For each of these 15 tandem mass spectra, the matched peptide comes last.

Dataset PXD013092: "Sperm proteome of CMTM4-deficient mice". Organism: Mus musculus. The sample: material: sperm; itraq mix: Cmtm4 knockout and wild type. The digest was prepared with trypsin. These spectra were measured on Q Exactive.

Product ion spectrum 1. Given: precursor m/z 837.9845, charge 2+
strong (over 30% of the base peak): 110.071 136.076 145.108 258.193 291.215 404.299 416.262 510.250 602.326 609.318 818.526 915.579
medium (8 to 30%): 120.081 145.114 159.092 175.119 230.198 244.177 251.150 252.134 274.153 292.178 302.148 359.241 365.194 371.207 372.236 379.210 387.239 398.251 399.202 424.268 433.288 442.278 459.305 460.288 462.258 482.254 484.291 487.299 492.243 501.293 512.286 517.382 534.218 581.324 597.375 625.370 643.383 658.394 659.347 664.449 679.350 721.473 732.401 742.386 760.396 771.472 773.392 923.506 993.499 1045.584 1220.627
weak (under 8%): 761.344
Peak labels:
y1	291.215
y2	404.299
y3	517.382
y4	664.449
y5	721.473
y6	818.526
y7	915.579
b1	258.193
b2	359.241
b3	416.262
b4	487.299
b5	602.326
b6	659.347
b7	760.396
b3-H2O	398.251
b7-H2O	742.386
a1	230.198
a4	459.305
a7	732.401
internal PPG	252.134
internal PGF	302.148
internal PPGF	399.202
internal PPGFL	512.286
internal PPGFLL	625.370
imm. F	120.081
tag ion	145.108
Peptide matches: {"[iTRAQ4plex]-LTGADGTPPGFLLK[iTRAQ4plex]": "very high, 99%"}
Monoisotopic mass: 1673.9596 Da
Cleavages seen: 13 of 13
Protein match: Mitochondrial 2-oxoglutarate/malate carrier protein (Slc25a11, Q9CR62)
Position in protein: 109-122
Taxon: Mus musculus

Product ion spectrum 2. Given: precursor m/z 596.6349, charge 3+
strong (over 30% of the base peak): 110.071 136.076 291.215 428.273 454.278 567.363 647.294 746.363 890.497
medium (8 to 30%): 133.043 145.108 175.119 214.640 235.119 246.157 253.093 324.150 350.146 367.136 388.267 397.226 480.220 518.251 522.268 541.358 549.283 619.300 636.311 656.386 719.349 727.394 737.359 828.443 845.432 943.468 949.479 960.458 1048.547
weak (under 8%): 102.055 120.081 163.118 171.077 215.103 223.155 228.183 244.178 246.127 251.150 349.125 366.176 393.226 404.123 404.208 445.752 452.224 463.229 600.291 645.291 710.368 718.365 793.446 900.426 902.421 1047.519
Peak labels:
y1	291.215
y2	454.278
y3	567.363
y4	727.394
y5	828.443
y6	943.468
b1	244.178
b2	404.208
b3	518.251
b4	647.294
b5	746.363
b6	845.432
b7	960.458
y4-NH3	710.368
y6-H2O++	463.229
a4	619.300
a5	718.365
internal VD	215.103
internal C[Carbamidomethyl]NE	404.123
imm. E	102.055
imm. C(cam)	133.043
imm. Y	136.076
tag ion	145.108
Peptide matches: {"[iTRAQ4plex]-VC[Carbamidomethyl]NEVVDTC[Carbamidomethyl]LYK[iTRAQ4plex]": "very high, 99%"}
Monoisotopic mass: 1786.8837 Da
Cleavages seen: 11 of 11
Protein match: Protein phosphatase 1A (Ppm1a, P49443)
Position in protein: 267-278
Taxon: Mus musculus

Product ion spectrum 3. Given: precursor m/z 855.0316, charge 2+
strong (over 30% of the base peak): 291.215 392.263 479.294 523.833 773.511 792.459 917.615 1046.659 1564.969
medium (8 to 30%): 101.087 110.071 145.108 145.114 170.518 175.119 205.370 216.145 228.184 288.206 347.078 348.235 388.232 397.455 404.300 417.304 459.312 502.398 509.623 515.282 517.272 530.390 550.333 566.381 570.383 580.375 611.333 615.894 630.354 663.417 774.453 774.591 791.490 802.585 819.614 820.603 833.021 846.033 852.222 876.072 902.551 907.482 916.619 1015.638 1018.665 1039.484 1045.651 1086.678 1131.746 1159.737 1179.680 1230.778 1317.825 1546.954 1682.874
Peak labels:
y1	291.215
y2	392.263
y3	479.294
y4	550.333
y5	663.417
y6	792.459
y7	907.482
y8	1179.680
b1	417.304
b2	530.390
b3	802.585
b4	917.615
b5	1046.659
b5++	523.833
b6	1159.737
b6++	580.375
b7	1230.778
b7++	615.894
y6-H2O	774.453
a2	502.398
a3	774.591
a5	1018.665
a6	1131.746
parent-H2O++	846.033
internal K[iTRAQ4plex]D	388.232
internal K[iTRAQ4plex]DE	517.272
internal LK[iTRAQ4plex]DE	630.354
tag ion	145.108
Peptide matches: {"[iTRAQ4plex]-K[iTRAQ4plex]LK[iTRAQ4plex]DELASTK[iTRAQ4plex]": "very high, 99%"}
Monoisotopic mass: 1708.0582 Da
Cleavages seen: 9 of 9
Protein match: B-cell receptor-associated protein 31 (Bcap31, Q61335)
Position in protein: 189-198
Taxon: Mus musculus

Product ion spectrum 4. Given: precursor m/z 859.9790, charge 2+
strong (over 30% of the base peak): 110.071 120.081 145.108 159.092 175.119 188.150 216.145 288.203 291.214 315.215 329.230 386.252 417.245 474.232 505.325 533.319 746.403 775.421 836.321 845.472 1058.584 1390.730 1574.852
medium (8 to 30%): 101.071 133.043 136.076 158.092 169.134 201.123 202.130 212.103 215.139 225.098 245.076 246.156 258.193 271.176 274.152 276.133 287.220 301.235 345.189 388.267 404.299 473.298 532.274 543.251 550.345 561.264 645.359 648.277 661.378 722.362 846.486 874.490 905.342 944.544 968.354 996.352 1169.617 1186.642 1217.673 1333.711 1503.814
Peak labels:
y1	175.119
y2	288.203
y3	417.245
y4	532.274
y5	645.359
y6	746.403
y7	845.472
y8	944.544
y9	1058.584
y10	1186.642
y11	1333.711
y12	1390.730
y13	1503.814
b1	216.145
b2	329.230
b3	386.252
b4	533.319
b5	661.378
b6	775.421
b7	874.490
y1-NH3	158.092
y2-NH3	271.176
y10-NH3	1169.617
a1	188.150
a2	301.235
a4	505.325
internal VT	201.123
internal TI	215.139
internal DE	245.076
internal FQ	276.133
imm. Q	101.071
imm. F	120.081
tag ion	145.108
Peptide matches: {"[iTRAQ4plex]-ALGFQNVVTIDELR": "very high, 99%"}
Monoisotopic mass: 1717.9485 Da
Cleavages seen: 13 of 13
Protein match: Haloacid dehalogenase-like hydrolase domain-containing 5 (Hdhd5, Q91WM2)
Position in protein: 148-161
Taxon: Mus musculus

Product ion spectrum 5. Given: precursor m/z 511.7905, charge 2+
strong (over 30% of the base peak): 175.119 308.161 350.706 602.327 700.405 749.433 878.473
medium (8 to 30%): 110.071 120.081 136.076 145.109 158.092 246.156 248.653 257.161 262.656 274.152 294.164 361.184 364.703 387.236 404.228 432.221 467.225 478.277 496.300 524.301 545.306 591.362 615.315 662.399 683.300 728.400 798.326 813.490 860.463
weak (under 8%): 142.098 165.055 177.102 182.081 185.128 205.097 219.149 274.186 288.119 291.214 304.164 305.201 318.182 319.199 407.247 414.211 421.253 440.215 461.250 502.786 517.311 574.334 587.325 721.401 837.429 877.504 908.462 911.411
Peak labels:
y1	175.119
y2	274.186
y3	421.253
y4	478.277
y5	591.362
y6	662.399
y7	749.433
b1	274.152
b2	361.184
b3	432.221
b4	545.306
b5	602.327
y1-NH3	158.092
y2-NH3	257.161
y4-NH3	461.250
y5-NH3	574.334
b3-H2O	414.211
a1	246.156
a3	404.228
a4	517.311
parent-H2O++	502.786
internal GF-CO	177.102
internal AI	185.128
internal GF	205.097
internal GFV	304.164
internal IGF	318.182
imm. F	120.081
tag ion	145.109
Peptide matches: {"[iTRAQ4plex]-ESAIGFVR": "very high, 99%"}
Monoisotopic mass: 1021.5678 Da
Cleavages seen: 7 of 7
Protein match: Lactotransferrin (Ltf, P08071)
Position in protein: 320-327
Taxon: Mus musculus

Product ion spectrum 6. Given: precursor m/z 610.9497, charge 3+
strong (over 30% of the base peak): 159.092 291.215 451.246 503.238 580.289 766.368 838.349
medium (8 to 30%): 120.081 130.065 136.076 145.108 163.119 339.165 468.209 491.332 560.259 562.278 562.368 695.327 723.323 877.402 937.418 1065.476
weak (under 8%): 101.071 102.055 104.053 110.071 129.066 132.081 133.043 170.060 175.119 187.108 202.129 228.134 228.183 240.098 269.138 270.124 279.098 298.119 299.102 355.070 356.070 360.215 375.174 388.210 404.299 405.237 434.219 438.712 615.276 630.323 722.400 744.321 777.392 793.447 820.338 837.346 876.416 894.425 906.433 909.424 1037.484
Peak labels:
y1	291.215
y2	451.246
y3	580.289
y4	766.368
y5	894.425
b1	202.129
b2	388.210
b3	503.238
b4	560.259
b5	723.323
b6	838.349
b7	937.418
b8	1065.476
y2-NH3	434.219
y3-H2O	562.278
y4-NH3++	375.174
y5-H2O	876.416
y5-NH3	877.402
y5-H2O++	438.712
b6-H2O	820.338
a2	360.215
a5	695.327
a7	909.424
a8	1037.484
internal VQ	228.134
internal YD	279.098
imm. Q	101.071
imm. E	102.055
imm. C(cam)	133.043
imm. Y	136.076
imm. W	159.092
tag ion	145.108
Peptide matches: {"[iTRAQ4plex]-GWDGYDVQWEC[Carbamidomethyl]K[iTRAQ4plex]": "very high, 99%"}
Monoisotopic mass: 1829.8287 Da
Cleavages seen: 11 of 11
Protein match: Store-operated calcium entry-associated regulatory factor (Saraf, Q8R3Q0)
Position in protein: 88-99
Taxon: Mus musculus

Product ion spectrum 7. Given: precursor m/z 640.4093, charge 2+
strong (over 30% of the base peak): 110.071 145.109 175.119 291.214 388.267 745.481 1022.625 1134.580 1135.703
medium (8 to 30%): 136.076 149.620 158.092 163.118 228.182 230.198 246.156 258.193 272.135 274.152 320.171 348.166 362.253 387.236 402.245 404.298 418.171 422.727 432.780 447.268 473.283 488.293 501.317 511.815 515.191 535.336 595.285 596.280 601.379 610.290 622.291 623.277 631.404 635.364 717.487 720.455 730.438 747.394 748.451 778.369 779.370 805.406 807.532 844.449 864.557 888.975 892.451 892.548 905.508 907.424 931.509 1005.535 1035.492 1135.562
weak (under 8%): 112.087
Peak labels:
y1	291.214
y2	388.267
y3	535.336
y4	807.532
y6	1022.625
y6++	511.815
b1	258.193
b3	473.283
b4	745.481
b5	892.548
a1	230.198
a4	717.487
a5	864.557
parent-H2O++	631.404
internal SQK[iTRAQ4plex]	488.293
internal SQK[iTRAQ4plex]F	635.364
tag ion	145.109
Peptide matches: {"[iTRAQ4plex]-LSQK[iTRAQ4plex]FPK[iTRAQ4plex]": "very high, 98%"}
Monoisotopic mass: 1278.8025 Da
Cleavages seen: 5 of 6
Protein match: Albumin (ALB, P02769)
Position in protein: 242-248
Taxon: Bos taurus

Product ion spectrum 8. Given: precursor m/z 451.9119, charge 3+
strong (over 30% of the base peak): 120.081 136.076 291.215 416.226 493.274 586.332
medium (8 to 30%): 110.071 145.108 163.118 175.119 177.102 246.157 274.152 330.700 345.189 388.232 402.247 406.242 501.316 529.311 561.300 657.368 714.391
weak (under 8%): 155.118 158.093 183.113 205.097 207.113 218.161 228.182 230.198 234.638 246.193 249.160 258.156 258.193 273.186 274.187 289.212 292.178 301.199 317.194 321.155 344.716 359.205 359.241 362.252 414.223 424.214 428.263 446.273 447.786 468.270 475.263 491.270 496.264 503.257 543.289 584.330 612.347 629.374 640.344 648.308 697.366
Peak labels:
y1	291.215
y2	406.242
y3	493.274
y4	640.344
y5	697.366
b1	274.152
b2	345.189
b3	416.226
b4	529.311
b5	586.332
b6	657.368
b7	714.391
y1-NH3	274.187
y3-H2O	475.263
a1	246.157
a2	317.194
a3	388.232
a4	501.316
a6	629.374
internal GF-CO	177.102
internal GF	205.097
imm. F	120.081
tag ion	145.108
Peptide matches: {"[iTRAQ4plex]-EAALGAGFSDK[iTRAQ4plex]": "very high, 99%"}
Monoisotopic mass: 1352.7180 Da
Cleavages seen: 10 of 10
Protein match: Trifunctional enzyme subunit beta, mitochondrial (Hadhb, Q99JY0)
Position in protein: 119-129
Taxon: Mus musculus

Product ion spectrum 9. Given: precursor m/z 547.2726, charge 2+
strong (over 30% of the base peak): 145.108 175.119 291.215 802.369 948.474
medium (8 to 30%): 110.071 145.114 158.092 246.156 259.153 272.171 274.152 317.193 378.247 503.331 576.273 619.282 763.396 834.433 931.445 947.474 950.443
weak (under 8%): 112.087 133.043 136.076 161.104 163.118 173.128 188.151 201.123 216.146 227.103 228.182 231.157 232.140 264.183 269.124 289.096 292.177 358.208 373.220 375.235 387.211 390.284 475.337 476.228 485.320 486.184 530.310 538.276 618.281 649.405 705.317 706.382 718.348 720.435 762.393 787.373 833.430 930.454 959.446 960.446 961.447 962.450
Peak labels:
y1	175.119
y2	246.156
y3	317.193
y6	576.273
y7	705.317
y8	802.369
b1	292.177
y1-NH3	158.092
a1	264.183
internal PESGD	486.184
imm. R-NH3	112.087
tag ion	145.108
Peptide matches: {"[iTRAQ4plex]-FPESGDAAR": "very high, 99%"}
Monoisotopic mass: 1092.5322 Da
Cleavages seen: 6 of 8
Protein match: Beta-1,3-galactosyl-O-glycosyl-glycoprotein beta-1,6-N-acetylglucosaminyltransferase 4 (Gcnt4, E9Q649)
Position in protein: 61-69
Taxon: Mus musculus

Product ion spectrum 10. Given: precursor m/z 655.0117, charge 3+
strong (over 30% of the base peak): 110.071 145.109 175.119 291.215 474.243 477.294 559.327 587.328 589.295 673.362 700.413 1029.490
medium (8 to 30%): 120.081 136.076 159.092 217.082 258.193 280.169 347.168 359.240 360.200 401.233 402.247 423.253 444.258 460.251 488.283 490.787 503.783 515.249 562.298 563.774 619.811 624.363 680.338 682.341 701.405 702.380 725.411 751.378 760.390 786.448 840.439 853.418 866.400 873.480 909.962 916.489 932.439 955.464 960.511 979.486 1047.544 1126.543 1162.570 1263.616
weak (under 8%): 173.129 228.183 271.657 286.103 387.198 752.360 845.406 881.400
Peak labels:
y1	175.119
y3	359.240
y4	488.283
y6	673.362
y7	786.448
y8	873.480
y9	960.511
y10	1047.544
y11	1162.570
y12	1263.616
b2	360.200
b3	474.243
b4	587.328
b5	700.413
b7	916.489
y13-NH3++	680.338
internal TD	217.082
tag ion	145.109
Peptide matches: {"[iTRAQ4plex]-SQNIITDSSSLNAEAIR": "very high, 99%"}
Monoisotopic mass: 1962.0140 Da
Cleavages seen: 13 of 16
Protein match: Spectrin beta chain, non-erythrocytic 1 (Sptbn1, Q62261)
Position in protein: 1548-1564
Taxon: Mus musculus

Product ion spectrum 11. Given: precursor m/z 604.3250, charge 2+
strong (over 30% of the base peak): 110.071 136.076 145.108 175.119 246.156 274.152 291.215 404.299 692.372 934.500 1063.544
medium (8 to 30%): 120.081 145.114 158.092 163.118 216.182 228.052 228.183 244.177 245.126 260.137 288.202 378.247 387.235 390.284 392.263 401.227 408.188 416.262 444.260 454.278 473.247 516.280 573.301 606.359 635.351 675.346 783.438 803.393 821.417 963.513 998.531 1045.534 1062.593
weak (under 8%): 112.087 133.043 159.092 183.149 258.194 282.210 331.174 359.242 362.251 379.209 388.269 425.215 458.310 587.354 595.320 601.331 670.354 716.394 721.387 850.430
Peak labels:
y1	175.119
y3	425.215
y5	635.351
y6	692.372
y7	821.417
y8	934.500
b1	274.152
b2	387.235
b3	516.280
b4	573.301
b5	670.354
b6	783.438
y1-NH3	158.092
y2-NH3	245.126
y3-NH3	408.188
y6-NH3	675.346
a1	246.156
a2	359.242
parent-H2O++	595.320
imm. R-NH3	112.087
imm. Y	136.076
tag ion	145.108
Peptide matches: {"[iTRAQ4plex]-ELEGPIYSR": "very high, 99%"}
Monoisotopic mass: 1206.6366 Da
Cleavages seen: 7 of 8
Protein match: SLIT-ROBO Rho GTPase-activating protein 2 (Srgap2, Q91Z67)
Position in protein: 684-692
Taxon: Mus musculus

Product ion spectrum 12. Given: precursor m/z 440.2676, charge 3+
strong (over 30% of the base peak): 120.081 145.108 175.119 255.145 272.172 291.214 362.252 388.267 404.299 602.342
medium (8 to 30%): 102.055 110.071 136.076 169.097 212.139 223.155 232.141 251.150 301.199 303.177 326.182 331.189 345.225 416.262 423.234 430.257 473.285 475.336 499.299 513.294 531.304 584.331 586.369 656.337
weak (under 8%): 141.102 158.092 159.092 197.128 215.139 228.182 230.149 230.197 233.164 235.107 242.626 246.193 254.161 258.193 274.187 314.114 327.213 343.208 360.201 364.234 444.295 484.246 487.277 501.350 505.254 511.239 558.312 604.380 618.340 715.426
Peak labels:
y1	291.214
y2	362.252
y3	475.336
y4	604.380
b1	331.189
b2	430.257
b3	531.304
b4	602.342
b5	715.426
y1-NH3	274.187
y2-NH3	345.225
y4-H2O	586.369
b3-H2O	513.294
b4-H2O	584.331
imm. E	102.055
imm. W	159.092
tag ion	145.108
Peptide matches: {"[iTRAQ4plex]-WVTALELAK[iTRAQ4plex]": "high, 90%"}
Monoisotopic mass: 1317.7900 Da
Cleavages seen: 8 of 8
Protein match: Oxysterol-binding protein 1 (Osbp, Q3B7Z2)
Position in protein: 170-178
Taxon: Mus musculus

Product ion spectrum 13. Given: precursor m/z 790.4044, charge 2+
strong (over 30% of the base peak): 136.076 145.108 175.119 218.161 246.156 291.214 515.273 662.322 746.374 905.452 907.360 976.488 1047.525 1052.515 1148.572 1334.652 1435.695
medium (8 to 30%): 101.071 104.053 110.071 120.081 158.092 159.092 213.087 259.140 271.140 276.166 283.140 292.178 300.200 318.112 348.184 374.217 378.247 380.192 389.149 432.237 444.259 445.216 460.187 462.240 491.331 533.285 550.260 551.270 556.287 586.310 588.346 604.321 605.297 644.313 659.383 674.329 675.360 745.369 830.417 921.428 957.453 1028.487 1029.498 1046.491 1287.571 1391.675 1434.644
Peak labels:
y1	175.119
y2	276.166
y5	588.346
y6	659.383
y8	905.452
y9	976.488
y10	1047.525
y11	1148.572
y12	1334.652
b1	246.156
b2	432.237
b3	533.285
b4	604.321
b5	675.360
b7	921.428
y1-NH3	158.092
y2-NH3	259.140
b3-H2O	515.273
b4-H2O	586.310
a1	218.161
internal AAQ	271.140
internal ADM	318.112
internal AADM	389.149
imm. Q	101.071
imm. M	104.053
imm. W	159.092
tag ion	145.108
Peptide matches: {"[iTRAQ4plex]-TWTAADMAAQITR": "very high, 98%"}
Monoisotopic mass: 1578.7946 Da
Cleavages seen: 9 of 12

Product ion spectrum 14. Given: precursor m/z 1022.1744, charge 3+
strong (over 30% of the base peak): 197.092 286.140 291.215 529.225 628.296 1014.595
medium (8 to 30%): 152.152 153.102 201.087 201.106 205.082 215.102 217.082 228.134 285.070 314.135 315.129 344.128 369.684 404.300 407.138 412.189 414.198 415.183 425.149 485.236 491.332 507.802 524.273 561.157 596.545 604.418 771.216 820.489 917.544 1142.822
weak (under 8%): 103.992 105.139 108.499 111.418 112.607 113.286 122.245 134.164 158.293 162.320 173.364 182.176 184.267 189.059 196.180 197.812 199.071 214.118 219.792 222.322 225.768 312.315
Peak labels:
y1	291.215
y2	404.300
y3	491.332
y4	604.418
y6	820.489
y7	917.544
y8	1014.595
y8++	507.802
b2	215.102
b3	286.140
b4	415.183
b5	529.225
b6	628.296
b2-H2O	197.092
internal SE-H2O	199.071
internal AE	201.087
internal NV	214.118
internal SE	217.082
internal IN	228.134
internal SEP	314.135
internal AEN	315.129
internal PMD	344.128
internal C[Carbamidomethyl]YT-H2O	407.138
internal AENV	414.198
internal C[Carbamidomethyl]YT	425.149
internal PPSEI	524.273
Peptide matches: {"[Acetyl]-TAAENVC[Carbamidomethyl]YTLINVPMDSEPPSEISLK[iTRAQ4plex]": "high, 90%"}
Monoisotopic mass: 3063.4902 Da
Cleavages seen: 12 of 25
Protein match: Coatomer subunit beta (Copb1, Q9JIF7)
Position in protein: 2-27
Taxon: Mus musculus

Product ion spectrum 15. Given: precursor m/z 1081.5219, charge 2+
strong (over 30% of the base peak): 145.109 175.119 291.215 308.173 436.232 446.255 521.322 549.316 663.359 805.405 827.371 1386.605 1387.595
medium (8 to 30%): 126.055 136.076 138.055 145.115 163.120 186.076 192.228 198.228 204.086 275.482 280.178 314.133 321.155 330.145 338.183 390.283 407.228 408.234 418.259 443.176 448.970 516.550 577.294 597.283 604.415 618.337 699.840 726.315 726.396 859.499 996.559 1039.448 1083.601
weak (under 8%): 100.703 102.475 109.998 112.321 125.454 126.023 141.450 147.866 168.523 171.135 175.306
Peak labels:
y1	175.119
y2	338.183
y4	597.283
y6	827.371
y8	1039.448
y11	1386.605
b1	308.173
b2	436.232
b3	549.316
b4	663.359
y2-NH3	321.155
a1	280.178
a2	408.234
a3	521.322
internal PDT	314.133
internal PDTE	443.176
imm. Y	136.076
tag ion	145.109
Peptide matches: {"[iTRAQ4plex]-YQLNLPSYPDTEC[Carbamidomethyl]VYR": "very high, 99%"}
Monoisotopic mass: 2161.0272 Da
Cleavages seen: 10 of 15
Protein match: NAD(P)H-hydrate epimerase (Naxe, Q8K4Z3)
Position in protein: 265-280
Taxon: Mus musculus